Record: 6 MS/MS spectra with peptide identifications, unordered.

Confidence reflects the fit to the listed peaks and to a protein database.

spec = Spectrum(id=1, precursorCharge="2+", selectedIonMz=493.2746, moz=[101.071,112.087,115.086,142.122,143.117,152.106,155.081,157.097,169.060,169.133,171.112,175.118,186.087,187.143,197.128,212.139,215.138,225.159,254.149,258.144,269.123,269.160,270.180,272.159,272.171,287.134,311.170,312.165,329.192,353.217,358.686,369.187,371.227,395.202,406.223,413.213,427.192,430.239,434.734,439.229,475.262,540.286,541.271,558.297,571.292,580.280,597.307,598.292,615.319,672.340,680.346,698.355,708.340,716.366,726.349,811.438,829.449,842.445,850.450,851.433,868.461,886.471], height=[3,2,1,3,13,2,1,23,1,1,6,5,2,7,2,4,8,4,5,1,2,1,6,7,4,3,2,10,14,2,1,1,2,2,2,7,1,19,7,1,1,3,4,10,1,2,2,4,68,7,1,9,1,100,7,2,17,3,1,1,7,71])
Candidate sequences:
#1 VGLTGQTGPR (confidence 99%)
Protein's organism: Nematostella vectensis
Peak labels: Q immonium = 101.071; R-NH3 immonium = 112.087; internal-GL-CO = 143.117; internal-GP = 155.081; b2 = 157.097; internal-GL = 171.112; y1 = 175.118; internal-GQ = 186.087; internal-LT-CO = 187.143; internal-LT-H2O = 197.128; internal-LT = 215.138; internal-GLT-H2O = 254.149; internal-TGQ-H2O = 269.123; b3 = 270.180; internal-GLT = 272.159; y2 = 272.171; internal-TGQ = 287.134; y3-NH3 = 312.165; y3 = 329.192; b4-H2O = 353.217; y7^2 = 358.686; b4 = 371.227; y8-H2O^2 = 406.223; y4-NH3 = 413.213; y4 = 430.239; y9-H2O^2 = 434.734; y5-H2O = 540.286; y5-NH3 = 541.271; y5 = 558.297; y6-H2O = 597.307; y6-NH3 = 598.292; y6 = 615.319; y7-H2O = 698.355; y7 = 716.366; y8 = 829.449; y9-H2O = 868.461; y9 = 886.471

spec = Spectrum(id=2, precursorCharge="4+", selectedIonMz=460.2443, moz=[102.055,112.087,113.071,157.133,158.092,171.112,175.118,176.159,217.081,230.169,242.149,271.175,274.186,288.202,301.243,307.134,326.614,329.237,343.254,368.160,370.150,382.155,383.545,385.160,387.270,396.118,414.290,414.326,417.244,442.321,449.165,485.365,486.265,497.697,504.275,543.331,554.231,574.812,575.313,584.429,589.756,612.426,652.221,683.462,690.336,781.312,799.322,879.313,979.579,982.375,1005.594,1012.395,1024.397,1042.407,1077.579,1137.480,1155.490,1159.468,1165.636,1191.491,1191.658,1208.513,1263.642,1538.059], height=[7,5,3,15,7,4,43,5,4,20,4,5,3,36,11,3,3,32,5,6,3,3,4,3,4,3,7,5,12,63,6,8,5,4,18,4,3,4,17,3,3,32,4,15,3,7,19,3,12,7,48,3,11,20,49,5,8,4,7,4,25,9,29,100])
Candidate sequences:
#1 [TMT6plex]-VLAVAIGADADASELR, carrying a calcium ion in place of two protons (+37.947 Da) at an undetermined site (confidence 90%)
Protein's organism: Nematostella vectensis
Peak labels: E immonium = 102.055; R-NH3 immonium = 112.087; y1-NH3 = 158.092; internal-AV = 171.112; y1 = 175.118; internal-SE = 217.081; tag ion = 230.169; internal-AVA = 242.149; y2-NH3 = 271.175; y2 = 288.202; a1 = 301.243; b1 = 329.237; a2 = 414.326; y3 = 417.244; b2 = 442.321; y8-NH3^2 = 449.165; a3 = 485.365; y4-H2O = 486.265; y4 = 504.275; y5 = 575.313; a4 = 584.429; b4 = 612.426; b5 = 683.462; y6 = 690.336; y10-H2O = 1024.397; y10 = 1042.407; b9 = 1077.579; y11-H2O = 1137.480; y11 = 1155.490; y12-H2O = 1208.513; b11 = 1263.642

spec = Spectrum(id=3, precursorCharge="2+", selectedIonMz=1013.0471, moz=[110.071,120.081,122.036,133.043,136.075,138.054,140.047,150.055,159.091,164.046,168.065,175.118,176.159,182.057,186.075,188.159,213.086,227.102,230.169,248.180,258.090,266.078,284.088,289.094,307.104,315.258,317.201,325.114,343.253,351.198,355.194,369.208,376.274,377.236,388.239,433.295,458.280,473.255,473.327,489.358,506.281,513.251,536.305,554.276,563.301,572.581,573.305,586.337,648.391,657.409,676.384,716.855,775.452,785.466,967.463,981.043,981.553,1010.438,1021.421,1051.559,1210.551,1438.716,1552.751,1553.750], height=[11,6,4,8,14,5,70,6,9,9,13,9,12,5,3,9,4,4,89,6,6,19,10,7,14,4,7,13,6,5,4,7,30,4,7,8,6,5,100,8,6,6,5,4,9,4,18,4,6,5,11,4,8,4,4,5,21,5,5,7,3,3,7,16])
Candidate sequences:
#1 [TMT6plex]-LDDYC[Carbamidomethyl]NVTLIDPK[TMT6plex] at M+1 (confidence 99%)
Protein's organism: Nematostella vectensis
Peak labels: C(cam) immonium = 133.043; Y immonium = 136.075; tag ion = 230.169; a1 = 315.258; b1 = 343.253; y1 = 376.274; b2 = 458.280; y2 = 473.327; b3 = 573.305; b6 = 1010.438; b8 = 1210.551

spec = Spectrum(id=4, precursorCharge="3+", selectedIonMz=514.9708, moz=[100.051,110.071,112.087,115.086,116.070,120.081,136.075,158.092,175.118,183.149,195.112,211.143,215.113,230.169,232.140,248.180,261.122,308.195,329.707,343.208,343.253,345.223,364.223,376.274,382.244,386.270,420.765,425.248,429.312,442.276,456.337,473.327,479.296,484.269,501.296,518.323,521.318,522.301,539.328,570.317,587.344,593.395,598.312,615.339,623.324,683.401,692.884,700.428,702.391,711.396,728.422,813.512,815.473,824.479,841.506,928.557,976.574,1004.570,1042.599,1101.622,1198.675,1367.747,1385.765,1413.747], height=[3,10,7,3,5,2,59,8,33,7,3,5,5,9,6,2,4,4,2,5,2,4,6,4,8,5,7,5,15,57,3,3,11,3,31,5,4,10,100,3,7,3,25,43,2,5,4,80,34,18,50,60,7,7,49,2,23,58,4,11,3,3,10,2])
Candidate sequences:
#1 [TMT6plex]-RDNLIYPPIGR (confidence 99%)
Protein's organism: Nematostella vectensis
Peak labels: R-NH3 immonium = 112.087; Y immonium = 136.075; y1-NH3 = 158.092; y1 = 175.118; internal-PI-CO = 183.149; internal-PP = 195.112; internal-PI = 211.143; y2-NH3 = 215.113; tag ion = 230.169; y2 = 232.140; internal-YP = 261.122; internal-PPI = 308.195; y3 = 345.223; b1 = 386.270; y4-NH3 = 425.248; y4 = 442.276; b2-NH3 = 484.269; b2 = 501.296; y5-NH3 = 522.301; y5 = 539.328; y10-H2O^2 = 570.317; a3 = 587.344; b3-NH3 = 598.312; b3 = 615.339; a4 = 700.428; y6 = 702.391; b4-NH3 = 711.396; b4 = 728.422; a5 = 813.512; y7 = 815.473; b5-NH3 = 824.479; b5 = 841.506; y8 = 928.557; a6 = 976.574; b6 = 1004.570; y9 = 1042.599; b7 = 1101.622; b8 = 1198.675

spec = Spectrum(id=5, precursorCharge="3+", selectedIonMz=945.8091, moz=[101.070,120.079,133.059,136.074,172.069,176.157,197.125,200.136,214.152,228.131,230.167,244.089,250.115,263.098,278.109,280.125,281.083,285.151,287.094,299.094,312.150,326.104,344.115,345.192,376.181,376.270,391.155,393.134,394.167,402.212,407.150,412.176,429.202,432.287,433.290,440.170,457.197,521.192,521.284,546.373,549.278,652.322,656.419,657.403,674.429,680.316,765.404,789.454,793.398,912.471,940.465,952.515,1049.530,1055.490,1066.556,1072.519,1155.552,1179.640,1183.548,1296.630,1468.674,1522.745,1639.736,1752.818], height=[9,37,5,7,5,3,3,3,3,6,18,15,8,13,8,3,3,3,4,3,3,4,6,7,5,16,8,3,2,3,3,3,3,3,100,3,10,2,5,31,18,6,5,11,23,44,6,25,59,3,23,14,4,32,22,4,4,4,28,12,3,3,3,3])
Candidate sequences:
#1 [TMT6plex]-DGFM[Oxidation]LFDQIGDGNINYDQIGK[TMT6plex] at M+1 (confidence 98%)
Protein's organism: Nematostella vectensis
Peak labels: Q immonium = 101.070; F immonium = 120.079; Y immonium = 136.074; internal-GN = 172.069; internal-NI-CO = 200.136; internal-NI = 228.131; tag ion = 230.167; internal-DQ = 244.089; internal-NY-CO = 250.115; internal-FD = 263.098; internal-NY = 278.109; internal-GNI = 285.151; internal-DGN = 287.094; internal-GDGN = 344.115; b1 = 345.192; internal-LFD = 376.181; y1 = 376.270; internal-FDQ = 391.155; internal-NYD = 393.134; b2 = 402.212; internal-YDQ = 407.150; y2 = 433.290; internal-NYDQ = 521.192; a3 = 521.284; y3 = 546.373; b3 = 549.278; y4-H2O = 656.419; y4-NH3 = 657.403; y4 = 674.429; y5 = 789.454; y6 = 952.515; y7-NH3 = 1049.530; y7 = 1066.556; y8 = 1179.640; y12 = 1522.745

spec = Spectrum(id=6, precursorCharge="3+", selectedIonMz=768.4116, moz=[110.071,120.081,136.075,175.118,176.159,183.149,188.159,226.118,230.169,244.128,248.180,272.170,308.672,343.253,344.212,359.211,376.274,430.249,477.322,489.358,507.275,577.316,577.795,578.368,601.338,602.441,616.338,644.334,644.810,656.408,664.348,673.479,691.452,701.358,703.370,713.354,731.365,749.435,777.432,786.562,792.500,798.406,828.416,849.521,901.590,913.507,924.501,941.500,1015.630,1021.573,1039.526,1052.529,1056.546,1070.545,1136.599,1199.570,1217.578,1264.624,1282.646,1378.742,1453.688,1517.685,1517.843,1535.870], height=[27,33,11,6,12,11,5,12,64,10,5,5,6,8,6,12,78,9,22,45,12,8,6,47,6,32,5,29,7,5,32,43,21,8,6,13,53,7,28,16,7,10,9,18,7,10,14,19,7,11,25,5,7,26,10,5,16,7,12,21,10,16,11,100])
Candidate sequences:
#1 [TMT6plex]-NYHSPIEM[Oxidation]ANDIALLK[TMT6plex] (confidence 90%)
Protein's organism: Nematostella vectensis
Peak labels: H immonium = 110.071; Y immonium = 136.075; tag ion = 230.169; b1 = 344.212; y1 = 376.274; y2 = 489.358; b2 = 507.275; y3 = 602.441; a3 = 616.338; b3 = 644.334; b9^2 = 644.810; y4 = 673.479; a4 = 703.370; b4-H2O = 713.354; b4 = 731.365; y5 = 786.562; b5 = 828.416; y6 = 901.590; a6 = 913.507; b6 = 941.500; y7 = 1015.630; b7-H2O = 1052.529; b7 = 1070.545; b8-H2O = 1199.570; b8 = 1217.578; b11-CH4SO = 1453.688; b11 = 1517.685

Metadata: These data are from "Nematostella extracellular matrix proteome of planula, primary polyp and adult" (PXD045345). Organism of origin: Nematostella vectensis. Digested with trypsin. Instrument = Q Exactive.